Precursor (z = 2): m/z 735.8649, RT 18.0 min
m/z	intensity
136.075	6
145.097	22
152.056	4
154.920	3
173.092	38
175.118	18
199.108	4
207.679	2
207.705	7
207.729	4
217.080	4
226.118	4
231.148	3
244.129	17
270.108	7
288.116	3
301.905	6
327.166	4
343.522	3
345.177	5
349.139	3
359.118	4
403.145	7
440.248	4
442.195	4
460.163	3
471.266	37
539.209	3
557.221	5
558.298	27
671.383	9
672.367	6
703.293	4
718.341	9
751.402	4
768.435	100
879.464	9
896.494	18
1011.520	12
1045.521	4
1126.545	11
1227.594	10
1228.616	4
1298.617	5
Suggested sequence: TAATDDQPLSPAQR
Assignment confidence: very high
Alternative assignments: none
Chemical formula: C60H99N19O24
Calculated mass: 1469.7110 Da
Precursor error: +2.9 ppm
Share of listed intensity explained: 82%
Measured neutral mass: 1469.715 Da
Ion assignments: 145.097 [a2], 173.092 [b2], 175.118 [y1], 217.080 [internal TD], 226.118 [b3-H2O], 244.129 [b3], 270.108 [internal ATD-H2O], 288.116 [internal ATD], 327.166 [b4-H2O], 345.177 [b4], 359.118 [internal DDQ], 403.145 [internal ATDD], 442.195 [b5-H2O], 471.266 [y4], 557.221 [b6-H2O], 558.298 [y5], 671.383 [y6], 703.293 [b7], 751.402 [y7-NH3], 768.435 [y7], 879.464 [y8-NH3], 896.494 [y8], 1011.520 [y9], 1126.545 [y10], 1227.594 [y11]

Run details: Digested with trypsin. Tandem mass spectra were obtained on Q Exactive by means of HCD fragmentation.